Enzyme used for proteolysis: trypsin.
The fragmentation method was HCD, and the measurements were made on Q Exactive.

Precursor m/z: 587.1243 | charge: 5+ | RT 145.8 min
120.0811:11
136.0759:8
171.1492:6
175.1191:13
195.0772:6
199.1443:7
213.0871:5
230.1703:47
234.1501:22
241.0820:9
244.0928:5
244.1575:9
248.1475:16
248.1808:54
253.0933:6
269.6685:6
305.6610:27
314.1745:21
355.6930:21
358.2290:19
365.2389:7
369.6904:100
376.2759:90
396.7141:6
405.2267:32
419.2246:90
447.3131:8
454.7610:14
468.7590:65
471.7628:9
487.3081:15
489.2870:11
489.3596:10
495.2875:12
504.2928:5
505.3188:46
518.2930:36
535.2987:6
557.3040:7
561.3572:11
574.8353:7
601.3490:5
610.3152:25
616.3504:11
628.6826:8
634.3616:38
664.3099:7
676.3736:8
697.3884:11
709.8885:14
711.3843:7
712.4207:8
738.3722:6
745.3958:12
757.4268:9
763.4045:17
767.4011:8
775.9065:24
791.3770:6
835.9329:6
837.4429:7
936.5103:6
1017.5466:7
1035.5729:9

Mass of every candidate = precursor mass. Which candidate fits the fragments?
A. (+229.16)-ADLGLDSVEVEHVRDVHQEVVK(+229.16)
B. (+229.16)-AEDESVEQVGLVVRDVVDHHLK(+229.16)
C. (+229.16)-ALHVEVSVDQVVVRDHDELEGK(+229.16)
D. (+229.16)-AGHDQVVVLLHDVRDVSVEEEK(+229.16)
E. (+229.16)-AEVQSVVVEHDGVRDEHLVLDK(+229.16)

D
For the b and y ions, the match counts are 1 for A, 3 for B, 2 for C, 23 for D and 1 for E.

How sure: confident
Matched peaks:
m/z 171.1492: internal VV-CO
m/z 199.1443: internal VV
m/z 230.1703: intact tag
m/z 244.0928: internal DQ
m/z 244.1575: y2-H2O++
m/z 248.1475: b3++
m/z 253.0933: internal HD
m/z 305.6610: b4++
m/z 358.2290: b2
m/z 369.6904: b5++
m/z 376.2759: y1
m/z 419.2246: b6++
m/z 468.7590: b7++
m/z 487.3081: y2-H2O
m/z 495.2875: b3
m/z 505.3188: y2
m/z 518.2930: b8++
m/z 574.8353: b9++
m/z 610.3152: b4
m/z 616.3504: y3-H2O
m/z 628.6826: b15+++
m/z 634.3616: y3
m/z 709.8885: y10++
m/z 738.3722: b5
m/z 745.3958: y4-H2O
m/z 757.4268: b12++
m/z 763.4045: y4
m/z 767.4011: y11++
m/z 835.9329: y12++
m/z 837.4429: b6
m/z 936.5103: b7
m/z 1035.5729: b8